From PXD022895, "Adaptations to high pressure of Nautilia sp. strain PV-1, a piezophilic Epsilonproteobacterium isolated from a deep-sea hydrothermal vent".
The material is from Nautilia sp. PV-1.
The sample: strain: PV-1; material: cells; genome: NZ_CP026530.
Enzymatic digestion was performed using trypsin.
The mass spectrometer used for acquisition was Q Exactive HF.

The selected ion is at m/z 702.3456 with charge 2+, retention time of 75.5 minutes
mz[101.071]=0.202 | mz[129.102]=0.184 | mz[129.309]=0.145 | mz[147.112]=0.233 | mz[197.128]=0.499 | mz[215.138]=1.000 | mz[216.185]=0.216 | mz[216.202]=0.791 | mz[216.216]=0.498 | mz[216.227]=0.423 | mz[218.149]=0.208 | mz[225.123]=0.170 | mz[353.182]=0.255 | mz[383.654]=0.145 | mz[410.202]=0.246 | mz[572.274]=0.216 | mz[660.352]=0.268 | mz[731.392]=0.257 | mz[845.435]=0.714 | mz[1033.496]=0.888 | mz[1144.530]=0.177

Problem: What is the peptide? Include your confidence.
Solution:
#1 EIQGMNAEEALAK, 99%

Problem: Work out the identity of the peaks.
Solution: 147.11 = y1, 218.15 = y2, 660.35 = y6, 731.39 = y7, 845.44 = y8, 1033.50 = y10, 129.10 = y1-H2O, 1144.53 = y11-NH3, 572.27 = y11-H2O++, 225.12 = b2-H2O, 353.18 = b3-H2O, 410.20 = b4-H2O, 215.14 = a2, 101.07 = Q immonium

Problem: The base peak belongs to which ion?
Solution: You are looking at a2 at m/z 215.138, which corresponds to the first 2 residues (EI), charge 1+, minus CO.

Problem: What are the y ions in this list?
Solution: y1, y2, y6, y7, y8 and y10.